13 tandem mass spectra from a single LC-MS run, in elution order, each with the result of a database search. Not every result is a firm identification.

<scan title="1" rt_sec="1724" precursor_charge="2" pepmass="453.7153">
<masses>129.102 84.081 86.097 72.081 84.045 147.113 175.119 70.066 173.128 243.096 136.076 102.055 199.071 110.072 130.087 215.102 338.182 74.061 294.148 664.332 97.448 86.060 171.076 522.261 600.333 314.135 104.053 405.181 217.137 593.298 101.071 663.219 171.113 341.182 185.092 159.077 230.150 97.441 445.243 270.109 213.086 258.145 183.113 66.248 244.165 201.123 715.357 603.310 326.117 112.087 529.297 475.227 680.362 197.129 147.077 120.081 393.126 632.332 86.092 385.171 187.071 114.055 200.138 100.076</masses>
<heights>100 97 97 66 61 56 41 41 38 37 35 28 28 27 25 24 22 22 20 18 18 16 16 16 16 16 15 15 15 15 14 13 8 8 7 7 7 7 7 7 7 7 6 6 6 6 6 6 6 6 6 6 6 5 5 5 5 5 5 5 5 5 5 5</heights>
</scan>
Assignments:
72.081 → immonium V
74.061 → immonium T
84.045 → immonium E-H2O
84.081 → immonium K-NH3
100.076 → a1
102.055 → immonium E
104.053 → immonium M
129.102 → y1-H2O
130.087 → y1-NH3
147.113 → y1
215.102 → a2
230.150 → y2-CH4SO
243.096 → b2
294.148 → y2
314.135 → b3
385.171 → b4
405.181 → y3-H2O
522.261 → y4
529.297 → y5-CH4SO
593.298 → y5
600.333 → y6-CH4SO
664.332 → y6
715.357 → y7-CH4SO
Putative IDs: {"[Delta:H(2)C(2)]-TDAAVEM[Oxidation]K": 0.85, "another sequence or form": 0.15}
Mass error: -0.4 ppm

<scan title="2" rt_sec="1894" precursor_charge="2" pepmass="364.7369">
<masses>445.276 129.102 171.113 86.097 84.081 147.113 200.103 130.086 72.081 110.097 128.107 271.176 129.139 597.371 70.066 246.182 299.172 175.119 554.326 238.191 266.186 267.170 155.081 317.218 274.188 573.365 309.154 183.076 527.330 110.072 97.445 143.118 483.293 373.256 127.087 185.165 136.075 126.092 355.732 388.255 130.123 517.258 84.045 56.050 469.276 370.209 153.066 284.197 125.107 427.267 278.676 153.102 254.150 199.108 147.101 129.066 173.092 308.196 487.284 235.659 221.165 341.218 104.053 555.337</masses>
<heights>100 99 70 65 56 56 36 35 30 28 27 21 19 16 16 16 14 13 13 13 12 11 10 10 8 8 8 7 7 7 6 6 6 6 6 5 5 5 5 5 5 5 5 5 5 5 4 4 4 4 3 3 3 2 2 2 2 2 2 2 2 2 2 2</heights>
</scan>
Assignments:
72.081 → immonium V
84.081 → immonium K-NH3
86.097 → immonium L/I
128.107 → a1
129.066 → GA internal
129.102 → y1-H2O
130.086 → y1-NH3
143.118 → AV-CO internal
147.113 → y1
171.113 → AV internal
200.103 → GAA internal
246.182 → y2
266.186 → b2-H2O
267.170 → b2-NH3
278.676 → y6-NH3 2+
284.197 → b2
299.172 → GAAV internal
317.218 → y3
341.218 → b3
355.732 → p-H2O 2+
388.255 → y4
445.276 → y5
483.293 → b5
Putative IDs: {"[Acetyl]-LKGAAVK": 0.80, "LK[Acetyl]GAAVK": 0.05, "another sequence or form": 0.15}
Positional isomers that this scan does not fully resolve.

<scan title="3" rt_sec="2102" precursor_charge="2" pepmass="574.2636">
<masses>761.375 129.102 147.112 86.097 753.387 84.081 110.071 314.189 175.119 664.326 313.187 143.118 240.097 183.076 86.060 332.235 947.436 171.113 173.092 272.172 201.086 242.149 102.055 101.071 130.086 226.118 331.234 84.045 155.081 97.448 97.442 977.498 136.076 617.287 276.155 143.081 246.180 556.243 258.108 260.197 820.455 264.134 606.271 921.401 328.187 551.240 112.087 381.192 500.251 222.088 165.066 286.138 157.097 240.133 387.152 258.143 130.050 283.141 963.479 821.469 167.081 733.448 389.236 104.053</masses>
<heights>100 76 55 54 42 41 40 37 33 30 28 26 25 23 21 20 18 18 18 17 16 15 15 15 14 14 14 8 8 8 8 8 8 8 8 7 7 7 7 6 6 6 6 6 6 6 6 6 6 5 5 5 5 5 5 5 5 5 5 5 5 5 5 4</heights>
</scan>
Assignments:
84.045 → immonium E-H2O
86.060 → a1
102.055 → immonium E
112.087 → immonium R-NH3
173.092 → a2
175.119 → y1
183.076 → b2-H2O
201.086 → b2
240.097 → b3-H2O
258.108 → b3
381.192 → y7 2+
387.152 → b4
664.326 → y6
761.375 → y7
947.436 → y9
Putative IDs: {"[Acetyl]-ASGEPSVESSR": 0.70, "another sequence or form": 0.30}

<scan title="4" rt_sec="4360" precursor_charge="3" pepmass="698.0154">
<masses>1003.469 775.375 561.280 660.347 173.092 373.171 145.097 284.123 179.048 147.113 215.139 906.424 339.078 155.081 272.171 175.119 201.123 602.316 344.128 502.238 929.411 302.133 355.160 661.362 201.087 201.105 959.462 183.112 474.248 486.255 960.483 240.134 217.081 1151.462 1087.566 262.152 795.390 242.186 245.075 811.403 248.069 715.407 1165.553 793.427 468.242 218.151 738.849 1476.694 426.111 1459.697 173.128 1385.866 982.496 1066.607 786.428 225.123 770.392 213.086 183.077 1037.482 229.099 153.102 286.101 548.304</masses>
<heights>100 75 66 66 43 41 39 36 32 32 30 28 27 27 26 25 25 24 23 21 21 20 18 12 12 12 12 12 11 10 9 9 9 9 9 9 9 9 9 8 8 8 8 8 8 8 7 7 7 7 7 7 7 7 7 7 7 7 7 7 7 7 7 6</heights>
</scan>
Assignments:
145.097 → a2
155.081 → b2-H2O
173.092 → b2
175.119 → y1
183.077 → EA-H2O internal
201.087 → EA internal
201.105 → PM-CO internal
217.081 → SE internal
229.099 → PM internal
242.186 → LK internal
272.171 → y2
284.123 → b3-H2O
302.133 → b3
344.128 → PMD internal
355.160 → b4-H2O
373.171 → b4
468.242 → b5-H2O
474.248 → y4
486.255 → b5
502.238 → y9 2+
561.280 → y5
660.347 → y6
738.849 → y13 2+
775.375 → y7
906.424 → y8
959.462 → b9
1003.469 → y9
1087.566 → b10
Putative IDs: {"ATEALKSEEKPMDVSAMPR as its M+2 isotope": 0.99}
Chemical formula: C87H148N24O31S2

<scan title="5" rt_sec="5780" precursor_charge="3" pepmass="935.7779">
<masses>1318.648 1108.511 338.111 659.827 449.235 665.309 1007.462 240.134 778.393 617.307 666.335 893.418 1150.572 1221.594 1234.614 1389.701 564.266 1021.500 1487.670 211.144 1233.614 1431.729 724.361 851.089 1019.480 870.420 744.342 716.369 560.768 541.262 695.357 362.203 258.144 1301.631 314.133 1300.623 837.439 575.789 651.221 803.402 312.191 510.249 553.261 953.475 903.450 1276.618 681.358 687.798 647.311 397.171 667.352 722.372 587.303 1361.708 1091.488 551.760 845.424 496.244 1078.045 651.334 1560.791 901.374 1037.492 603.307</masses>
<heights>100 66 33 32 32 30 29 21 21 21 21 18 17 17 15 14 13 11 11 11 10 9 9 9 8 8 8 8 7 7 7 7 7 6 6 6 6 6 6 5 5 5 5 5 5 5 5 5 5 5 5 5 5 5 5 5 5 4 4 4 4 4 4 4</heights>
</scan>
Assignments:
211.144 → LP internal
240.134 → b3-H3PO4
258.144 → y2-NH3
312.191 → PIT internal
314.133 → PTD internal
338.111 → b3
362.203 → y3
449.235 → y4
541.262 → PITND internal
553.261 → b6-H3PO4
564.266 → y5
659.827 → y12 2+
665.309 → y6
687.798 → b12 2+
695.357 → b13-H3PO4 2+
716.369 → y13 2+
744.342 → b13 2+
778.393 → y7
803.402 → b8-H3PO4
893.418 → y8
901.374 → b8
1007.462 → y9
1019.480 → b10-H3PO4
1021.500 → y18 2+
1078.045 → y19 2+
1091.488 → y10-NH3
1108.511 → y10
1221.594 → y11
1234.614 → y22 2+
1276.618 → b12-H3PO4
1301.631 → y12-NH3
1318.648 → y12
1389.701 → b13-H3PO4
1431.729 → y13
1487.670 → b13
Putative IDs: {"VGT[Phospho]PTDIHSEKELPITNDITDSSQK": 0.95}
Chemical formula: C115H190N31O48P; Mass error: +0.1 ppm

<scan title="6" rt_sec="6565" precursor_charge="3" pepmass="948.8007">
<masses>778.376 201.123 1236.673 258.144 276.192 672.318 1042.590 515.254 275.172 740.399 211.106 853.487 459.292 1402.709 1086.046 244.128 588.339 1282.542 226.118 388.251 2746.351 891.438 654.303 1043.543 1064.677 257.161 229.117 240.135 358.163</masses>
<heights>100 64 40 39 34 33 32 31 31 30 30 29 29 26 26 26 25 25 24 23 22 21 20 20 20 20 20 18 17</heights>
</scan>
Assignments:
201.123 → a2
211.106 → b2-H2O
229.117 → b2
244.128 → DK internal
257.161 → y2-H2O
258.144 → y2-NH3
275.172 → y2
358.163 → b3
388.251 → y3
459.292 → y4
588.339 → y5
654.303 → b6-H2O
672.318 → b6
1042.590 → y9
1086.046 → y19 2+
1236.673 → y11
Putative IDs: {"EVEDKASAYEDQLQGHVQQVEALQK as its M+2 isotope": 0.90}
Chemical formula: C121H192N34O45

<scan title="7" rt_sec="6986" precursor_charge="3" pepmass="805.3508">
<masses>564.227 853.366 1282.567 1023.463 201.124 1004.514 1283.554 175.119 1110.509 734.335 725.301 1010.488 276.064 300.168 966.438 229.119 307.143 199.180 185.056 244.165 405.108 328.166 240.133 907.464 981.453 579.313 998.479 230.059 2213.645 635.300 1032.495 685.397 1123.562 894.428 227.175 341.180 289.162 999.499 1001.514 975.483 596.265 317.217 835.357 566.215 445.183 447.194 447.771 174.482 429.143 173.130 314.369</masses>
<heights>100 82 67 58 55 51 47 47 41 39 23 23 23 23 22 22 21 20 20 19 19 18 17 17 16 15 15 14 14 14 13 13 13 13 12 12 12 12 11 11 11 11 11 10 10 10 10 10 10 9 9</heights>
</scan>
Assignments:
276.064 → b2
307.143 → y2
405.108 → b3
564.227 → y4
734.335 → y6
1010.488 → y8
1123.562 → y9
Putative IDs: {"C[Carbamidomethyl]DENSTFNNHALYLGLPC[Carbamidomethyl]C[Carbamidomethyl]K as its M+1 isotope": 0.85, "another sequence or form": 0.15}
Chemical formula: C101H153N29O34S3

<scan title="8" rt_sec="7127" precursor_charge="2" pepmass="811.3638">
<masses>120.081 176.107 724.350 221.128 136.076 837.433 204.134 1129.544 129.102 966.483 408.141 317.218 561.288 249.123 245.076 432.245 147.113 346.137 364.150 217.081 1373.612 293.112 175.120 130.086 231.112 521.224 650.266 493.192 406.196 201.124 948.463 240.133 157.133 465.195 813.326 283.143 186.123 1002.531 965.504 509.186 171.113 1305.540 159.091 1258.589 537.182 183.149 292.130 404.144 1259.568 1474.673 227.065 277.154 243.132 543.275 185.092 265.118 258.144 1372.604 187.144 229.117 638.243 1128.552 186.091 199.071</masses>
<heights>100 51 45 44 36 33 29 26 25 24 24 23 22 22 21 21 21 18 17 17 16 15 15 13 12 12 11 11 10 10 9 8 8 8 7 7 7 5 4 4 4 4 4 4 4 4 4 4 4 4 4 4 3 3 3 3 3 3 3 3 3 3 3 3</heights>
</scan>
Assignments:
120.081 → immonium F
129.102 → y1-H2O
130.086 → y1-NH3
136.076 → immonium Y
147.113 → y1
171.113 → IG internal
186.123 → y2-H2O
199.071 → TD-H2O internal
201.124 → DI-CO internal
204.134 → y2
217.081 → TD internal
221.128 → a2
227.065 → DE-H2O internal
229.117 → DI internal
231.112 → b2-H2O
243.132 → Q[Deamidated]L internal
245.076 → DE internal
249.123 → b2
265.118 → EY-CO internal
277.154 → LY internal
293.112 → EY internal
317.218 → y3
346.137 → b3-H2O
364.150 → b3
406.196 → YQ[Deamidated]L internal
408.141 → DEY internal
432.245 → y4
465.195 → a4
493.192 → b4
509.186 → TDEY internal
521.224 → LYED internal
537.182 → DEYQ[Deamidated] internal
543.275 → y5-H2O
561.288 → y5
638.243 → b5-H2O
724.350 → y6
837.433 → y7
948.463 → y8-H2O
966.483 → y8
1129.544 → y9
1258.589 → y10
1373.612 → y11
Putative IDs: {"FTDEYQ[Deamidated]LYEDIGK": 0.99}
Chemical formula: C74H104N14O27; Mass error: -4.0 ppm

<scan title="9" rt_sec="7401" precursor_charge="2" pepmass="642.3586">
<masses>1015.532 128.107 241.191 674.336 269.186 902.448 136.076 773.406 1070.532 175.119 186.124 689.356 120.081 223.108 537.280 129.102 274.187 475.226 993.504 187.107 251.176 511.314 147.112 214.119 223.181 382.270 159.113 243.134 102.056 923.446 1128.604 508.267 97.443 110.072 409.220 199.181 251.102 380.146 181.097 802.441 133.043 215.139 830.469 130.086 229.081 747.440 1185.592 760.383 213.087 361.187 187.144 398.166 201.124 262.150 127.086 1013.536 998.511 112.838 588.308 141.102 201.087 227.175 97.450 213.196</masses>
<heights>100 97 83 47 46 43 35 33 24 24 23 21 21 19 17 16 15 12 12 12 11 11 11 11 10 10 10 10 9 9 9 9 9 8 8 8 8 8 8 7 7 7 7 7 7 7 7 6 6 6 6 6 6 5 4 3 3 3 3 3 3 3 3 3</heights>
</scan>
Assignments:
102.056 → immonium E
110.072 → immonium H
120.081 → immonium F
128.107 → a1
175.119 → y1
199.181 → IL-CO internal
215.139 → LE-CO internal
227.175 → IL internal
241.191 → a2
243.134 → LE internal
251.176 → b2-H2O
262.150 → y2
269.186 → b2
382.270 → b3
409.220 → y3
508.267 → y8 2+
511.314 → b4
537.280 → y4
674.336 → y5
747.440 → b6
773.406 → y6
902.448 → y7
998.511 → y8-NH3
1015.532 → y8
Putative IDs: {"[Acetyl]-LILEVHQFSR": 0.75, "another sequence or form": 0.25}

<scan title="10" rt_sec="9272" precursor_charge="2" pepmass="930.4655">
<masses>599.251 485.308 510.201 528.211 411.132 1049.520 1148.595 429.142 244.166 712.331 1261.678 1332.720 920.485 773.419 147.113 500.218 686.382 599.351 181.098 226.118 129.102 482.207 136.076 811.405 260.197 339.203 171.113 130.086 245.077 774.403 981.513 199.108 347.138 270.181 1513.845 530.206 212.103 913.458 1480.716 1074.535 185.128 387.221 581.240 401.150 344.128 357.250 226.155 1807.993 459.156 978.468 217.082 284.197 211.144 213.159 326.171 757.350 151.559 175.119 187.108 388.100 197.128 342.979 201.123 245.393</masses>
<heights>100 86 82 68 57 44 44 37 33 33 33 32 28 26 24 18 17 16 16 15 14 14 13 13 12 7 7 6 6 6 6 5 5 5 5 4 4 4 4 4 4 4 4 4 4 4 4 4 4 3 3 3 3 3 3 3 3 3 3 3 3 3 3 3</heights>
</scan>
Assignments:
129.102 → y1-H2O
130.086 → y1-NH3
147.113 → y1
171.113 → VA internal
181.098 → PT-H2O internal
185.128 → AL internal
199.108 → PT internal
201.123 → TV internal
212.103 → NP internal
213.159 → LV internal
226.118 → PQ internal
260.197 → y2
284.197 → VAL internal
339.203 → PQL internal
401.150 → a4
411.132 → b4-H2O
429.142 → b4
485.308 → y4
500.218 → a5
510.201 → b5-H2O
528.211 → b5
581.240 → b6-H2O
599.251 → b6
599.351 → y5
686.382 → y6
712.331 → b7
773.419 → y7
811.405 → b8
920.485 → y8
1049.520 → y9
1148.595 → y10
1261.678 → y11
1332.720 → y12
Putative IDs: {"C[Pyro-carbamidomethyl]SPTVALVEFSSNPQLK": 0.70, "another sequence or form": 0.30}

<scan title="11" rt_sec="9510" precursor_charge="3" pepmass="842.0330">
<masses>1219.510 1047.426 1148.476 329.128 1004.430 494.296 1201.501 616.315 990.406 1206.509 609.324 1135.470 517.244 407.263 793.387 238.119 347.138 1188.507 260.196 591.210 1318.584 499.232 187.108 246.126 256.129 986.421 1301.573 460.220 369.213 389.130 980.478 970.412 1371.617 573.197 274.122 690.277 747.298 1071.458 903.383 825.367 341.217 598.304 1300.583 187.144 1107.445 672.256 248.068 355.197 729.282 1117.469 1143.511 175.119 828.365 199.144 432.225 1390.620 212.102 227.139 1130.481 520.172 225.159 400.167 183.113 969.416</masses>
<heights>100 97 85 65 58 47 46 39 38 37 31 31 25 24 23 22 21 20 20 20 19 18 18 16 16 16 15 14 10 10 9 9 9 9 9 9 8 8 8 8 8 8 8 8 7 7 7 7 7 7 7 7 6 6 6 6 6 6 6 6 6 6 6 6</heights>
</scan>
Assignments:
175.119 → y1
187.108 → b2
246.126 → C[Carbamidomethyl]L-CO internal
248.068 → SC[Carbamidomethyl] internal
274.122 → C[Carbamidomethyl]L internal
329.128 → b3-H2O
347.138 → b3
389.130 → TDDG internal
432.225 → a4
460.220 → b4
499.232 → b5-H2O
517.244 → b5
598.304 → b6-H2O
616.315 → b6
903.383 → y6
986.421 → b10-H2O
990.406 → y7
1004.430 → b10
1047.426 → y8
1117.469 → b11-H2O
1130.481 → y9-H2O
1135.470 → b11
1148.476 → y9
1188.507 → b12-H2O
1201.501 → y10-H2O
1206.509 → b12
1219.510 → y10
1300.583 → y11-H2O
1301.573 → y11-NH3
1318.584 → y11
1371.617 → y12-H2O
Putative IDs: {"VSC[Carbamidomethyl]LGVTDDGMAVATGSWDS[Phospho]FLR": 0.90}
Chemical formula: C104H163N28O39PS2; Mass error: -1.6 ppm

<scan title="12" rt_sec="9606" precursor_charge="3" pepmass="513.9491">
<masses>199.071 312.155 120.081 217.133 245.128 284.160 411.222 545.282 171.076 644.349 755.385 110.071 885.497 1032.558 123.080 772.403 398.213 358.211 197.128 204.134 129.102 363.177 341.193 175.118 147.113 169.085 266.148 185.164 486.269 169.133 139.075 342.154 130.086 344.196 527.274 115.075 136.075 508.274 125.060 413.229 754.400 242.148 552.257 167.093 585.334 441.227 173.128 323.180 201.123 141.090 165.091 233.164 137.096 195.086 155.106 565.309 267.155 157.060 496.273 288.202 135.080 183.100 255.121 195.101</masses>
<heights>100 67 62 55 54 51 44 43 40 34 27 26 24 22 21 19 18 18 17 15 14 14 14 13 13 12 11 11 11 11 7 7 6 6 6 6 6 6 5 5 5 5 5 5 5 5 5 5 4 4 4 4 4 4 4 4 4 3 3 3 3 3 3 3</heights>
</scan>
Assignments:
110.071 → immonium H
120.081 → immonium F
129.102 → y1-H2O
130.086 → y1-NH3
147.113 → y1
167.093 → GH-CO internal
169.133 → VP-CO internal
171.076 → a2
195.086 → GH internal
197.128 → VP internal
199.071 → b2
204.134 → y2
217.133 → PF-CO internal
242.148 → LQ internal
245.128 → PF internal
284.160 → a3
312.155 → b3
323.180 → y3-H2O
341.193 → y3
342.154 → FGH internal
344.196 → VPF internal
358.211 → PFL internal
398.213 → y4
411.222 → b4
486.269 → PFLQ internal
508.274 → b5
545.282 → y5
565.309 → y10 2+
585.334 → PFLQV internal
644.349 → y6
755.385 → y7-NH3
772.403 → y7
885.497 → y8
1032.558 → y9
Putative IDs: {"[Delta:H(2)C(2)]-DGIVPFLQVFGHGK": 0.90}
Mass error: +0.6 ppm

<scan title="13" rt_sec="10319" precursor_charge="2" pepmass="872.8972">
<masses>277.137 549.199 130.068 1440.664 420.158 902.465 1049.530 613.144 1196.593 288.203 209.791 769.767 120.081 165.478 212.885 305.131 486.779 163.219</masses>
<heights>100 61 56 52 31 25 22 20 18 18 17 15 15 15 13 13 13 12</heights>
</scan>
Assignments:
120.081 → immonium F
277.137 → a2
288.203 → y2
305.131 → b2
420.158 → b3
549.199 → b4
902.465 → y7
1049.530 → y8
1196.593 → y9
1440.664 → y11
Putative IDs: {"[Delta:H(2)C(2)]-FMDEFFEQVEEIR": 0.80, "another sequence or form": 0.20}

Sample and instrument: Organism of origin: Mus musculus. Conditions of this sample: material: whole brain lysate immunoprecipitate; treatment: anti-Gαo IP, GDP; dose: 100 µM nucleotide; extract: gel plug in-gel tryptic digest. The proteins had been digested by trypsin. Which instrument and fragmentation? Q Exactive Plus and HCD.